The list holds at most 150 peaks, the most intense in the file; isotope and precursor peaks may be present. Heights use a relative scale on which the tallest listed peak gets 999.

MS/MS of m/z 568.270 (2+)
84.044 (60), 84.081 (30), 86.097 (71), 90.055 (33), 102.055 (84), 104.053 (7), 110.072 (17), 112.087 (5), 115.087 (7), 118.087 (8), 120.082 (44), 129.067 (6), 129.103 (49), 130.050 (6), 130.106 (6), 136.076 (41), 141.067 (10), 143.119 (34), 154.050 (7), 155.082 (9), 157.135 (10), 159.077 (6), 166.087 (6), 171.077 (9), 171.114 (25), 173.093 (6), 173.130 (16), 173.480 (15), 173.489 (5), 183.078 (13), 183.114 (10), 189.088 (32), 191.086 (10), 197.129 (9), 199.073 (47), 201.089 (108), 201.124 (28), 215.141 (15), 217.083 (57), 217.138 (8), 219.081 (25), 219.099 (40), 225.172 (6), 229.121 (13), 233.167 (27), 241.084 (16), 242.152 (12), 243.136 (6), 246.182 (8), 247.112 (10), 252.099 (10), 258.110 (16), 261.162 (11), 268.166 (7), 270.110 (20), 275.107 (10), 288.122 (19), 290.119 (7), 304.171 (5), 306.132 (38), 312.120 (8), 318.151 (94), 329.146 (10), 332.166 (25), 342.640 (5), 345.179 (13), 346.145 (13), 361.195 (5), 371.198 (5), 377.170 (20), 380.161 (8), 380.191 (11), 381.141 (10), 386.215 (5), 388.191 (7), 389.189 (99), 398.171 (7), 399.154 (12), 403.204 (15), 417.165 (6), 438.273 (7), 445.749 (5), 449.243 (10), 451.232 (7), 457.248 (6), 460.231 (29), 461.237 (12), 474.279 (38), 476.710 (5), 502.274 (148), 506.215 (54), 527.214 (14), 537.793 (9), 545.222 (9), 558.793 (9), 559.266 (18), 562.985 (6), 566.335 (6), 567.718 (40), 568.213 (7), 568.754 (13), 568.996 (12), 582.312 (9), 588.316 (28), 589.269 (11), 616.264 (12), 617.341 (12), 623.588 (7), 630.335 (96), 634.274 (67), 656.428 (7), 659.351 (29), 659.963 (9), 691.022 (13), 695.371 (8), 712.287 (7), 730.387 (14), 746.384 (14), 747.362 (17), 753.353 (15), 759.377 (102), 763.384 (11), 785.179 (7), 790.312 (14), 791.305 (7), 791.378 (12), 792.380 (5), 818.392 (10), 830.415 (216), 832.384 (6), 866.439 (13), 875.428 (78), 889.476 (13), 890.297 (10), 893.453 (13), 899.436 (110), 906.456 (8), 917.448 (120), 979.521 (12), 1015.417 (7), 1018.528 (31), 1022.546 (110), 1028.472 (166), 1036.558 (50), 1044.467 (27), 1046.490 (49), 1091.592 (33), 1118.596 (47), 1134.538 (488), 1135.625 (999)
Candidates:
* AVM(ox)ALQEASEA	0.99
Elemental formula: C46H78N12O19S
Monoisotopic mass: 1134.5227 Da
Explained intensity: 38%
Protein match: Histone H3.2 (H3C15, Q71DI3)
Peak assignments: 90.055 (y1), 219.099 (y2), 306.132 (y3), 377.170 (y4), 506.215 (y5), 634.274 (y6), 747.362 (y7), 818.392 (y8), 171.114 (b2), 318.151 (b3), 389.189 (b4), 502.274 (b5), 630.335 (b6), 759.377 (b7), 830.415 (b8), 917.448 (b9), 1046.490 (b10), 201.089 (y2-H2O), 288.122 (y3-H2O), 616.264 (y6-H2O), 438.273 (b5-CH4SO), 566.335 (b6-CH4SO), 899.436 (b9-H2O), 1028.472 (b10-H2O), 143.119 (a2), 361.195 (a4), 474.279 (a5), 559.266 (precursor-H2O++), 329.146 (int. QEA), 332.166 (int. M(ox)AL), 371.198 (int. LQE), 417.165 (int. EASE), 84.044 (imm(E-H2O)), 86.097 (imm(L/I)), 102.055 (imm(E)), 104.053 (imm(M))

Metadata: Species of origin: Homo sapiens. The sample: run type: fraction series; strain: SK-N-MC expressing HLA-A*02:01; material: cells; health: Ewing sarcoma; treatment: untreated; extract: HLA class I peptides (bb7.2 immunoprecipitation); fraction: 6. Digestion: none; peptides measured without protease treatment. Instrument for these spectra: Orbitrap Fusion.